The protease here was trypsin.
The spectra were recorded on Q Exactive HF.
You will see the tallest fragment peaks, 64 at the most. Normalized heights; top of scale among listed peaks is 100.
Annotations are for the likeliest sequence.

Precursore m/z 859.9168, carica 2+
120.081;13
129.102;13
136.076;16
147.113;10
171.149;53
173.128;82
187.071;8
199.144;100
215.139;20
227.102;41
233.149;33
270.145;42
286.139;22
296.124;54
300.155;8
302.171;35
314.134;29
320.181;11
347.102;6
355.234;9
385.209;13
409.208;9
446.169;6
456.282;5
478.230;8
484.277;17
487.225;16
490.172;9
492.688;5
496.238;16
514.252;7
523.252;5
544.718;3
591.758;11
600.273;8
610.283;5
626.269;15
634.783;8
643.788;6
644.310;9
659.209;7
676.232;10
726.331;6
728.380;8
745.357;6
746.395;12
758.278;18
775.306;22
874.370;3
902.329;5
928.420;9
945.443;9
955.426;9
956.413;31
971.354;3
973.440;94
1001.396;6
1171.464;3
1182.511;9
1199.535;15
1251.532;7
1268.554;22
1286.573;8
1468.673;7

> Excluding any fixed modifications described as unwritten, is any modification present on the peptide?
Yes, this peptide has carbamidomethylation on C6.

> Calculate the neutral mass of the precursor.
Using (m/z − 1.00728) × 2, the mass is 1717.819 Da.

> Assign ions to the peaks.
| m/z | ion |
|---|---|
| 171.149 | a2 |
| 187.071 | int GE |
| 199.144 | b2 |
| 215.139 | y2-H2O |
| 227.102 | int PE |
| 233.149 | y2 |
| 286.139 | int VGE |
| 296.124 | int PES-H2O |
| 302.171 | y3-H2O |
| 314.134 | int PES |
| 320.181 | y3 |
| 347.102 | int GEC(+57.02) |
| 355.234 | b4 |
| 385.209 | int VVGE |
| 446.169 | int VGEC(+57.02) |
| 456.282 | a5 |
| 484.277 | b5 |
| 490.172 | int C(+57.02)TNN |
| 514.252 | int PESIS |
| 644.310 | b6 |
| 728.380 | y7-H2O |
| 745.357 | b7 |
| 746.395 | y7 |
| 945.443 | a9 |
| 955.426 | b9-H2O |
| 956.413 | b9-NH3 |
| 973.440 | b9 |
| 1182.511 | b11-NH3 |
| 1199.535 | b11 |
| 1268.554 | b12-H2O |
| 1286.573 | b12 |
| 1468.673 | b14-H2O |

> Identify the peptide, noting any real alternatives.
VVVGEC(+57.02)TNNPESISLT, confident, 99%

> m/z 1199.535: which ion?
The ion b11 accounts for m/z 1199.535: the first 11 residues (VVVGECTNNPE), charge 1+.

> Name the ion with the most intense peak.
The signal at m/z 199.144 corresponds to b2, namely the first 2 residues (VV), charge 1+.

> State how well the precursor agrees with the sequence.
The deviation from the calculated m/z of 859.9169 is -0.1 ppm.